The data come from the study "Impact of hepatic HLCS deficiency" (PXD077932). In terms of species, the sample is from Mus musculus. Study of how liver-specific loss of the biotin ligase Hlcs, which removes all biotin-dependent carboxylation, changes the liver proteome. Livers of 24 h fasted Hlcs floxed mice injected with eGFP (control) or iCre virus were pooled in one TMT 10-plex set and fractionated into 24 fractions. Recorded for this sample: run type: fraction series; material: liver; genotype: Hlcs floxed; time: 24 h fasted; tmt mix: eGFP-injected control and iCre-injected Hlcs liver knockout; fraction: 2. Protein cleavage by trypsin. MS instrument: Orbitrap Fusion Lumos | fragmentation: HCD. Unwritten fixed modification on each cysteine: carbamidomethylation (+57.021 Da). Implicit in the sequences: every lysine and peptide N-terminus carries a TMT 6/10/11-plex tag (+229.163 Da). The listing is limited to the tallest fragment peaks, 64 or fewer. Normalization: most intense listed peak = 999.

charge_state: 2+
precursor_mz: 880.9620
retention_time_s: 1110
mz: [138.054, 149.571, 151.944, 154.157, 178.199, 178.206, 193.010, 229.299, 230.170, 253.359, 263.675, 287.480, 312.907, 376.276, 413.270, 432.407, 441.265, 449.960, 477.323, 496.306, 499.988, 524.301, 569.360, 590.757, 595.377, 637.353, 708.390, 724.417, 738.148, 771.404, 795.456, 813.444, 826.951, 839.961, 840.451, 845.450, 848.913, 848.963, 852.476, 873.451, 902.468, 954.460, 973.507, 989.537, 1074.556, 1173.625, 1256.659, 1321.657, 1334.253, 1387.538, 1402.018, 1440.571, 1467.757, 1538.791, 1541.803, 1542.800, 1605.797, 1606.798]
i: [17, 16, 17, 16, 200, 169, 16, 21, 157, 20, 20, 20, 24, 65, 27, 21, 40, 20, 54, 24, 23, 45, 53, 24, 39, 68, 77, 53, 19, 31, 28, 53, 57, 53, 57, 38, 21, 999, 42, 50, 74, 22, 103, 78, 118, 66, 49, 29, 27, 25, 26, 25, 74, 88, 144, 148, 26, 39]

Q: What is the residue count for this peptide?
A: Number of residues: 12.

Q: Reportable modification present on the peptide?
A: Yes. On the peptide: oxidation on M3.

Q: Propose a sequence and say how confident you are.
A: PNM(ox)VTAGHACTK (very high)

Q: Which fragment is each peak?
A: cleaved tag = 230.170, y1 = 376.276, a2 = 413.270, b2 = 441.265, y2 = 477.323, b3-CH4SO = 524.301, y3 = 637.353, y4 = 708.390, b5-CH4SO = 724.417, b6-CH4SO = 795.456, y5 = 845.450, precursor-CH4SO++ = 848.963, b7-CH4SO = 852.476, y6 = 902.468, y7 = 973.507, b8-CH4SO = 989.537, y8 = 1074.556, y9 = 1173.625, y10-CH4SO = 1256.659, b11-CH4SO = 1321.657

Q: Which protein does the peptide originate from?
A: Fructose-bisphosphate aldolase B (Aldob, Q91Y97), residues 231 to 242.

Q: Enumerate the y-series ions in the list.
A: y1, y2, y3, y4, y5, y6, y7, y8 and y9.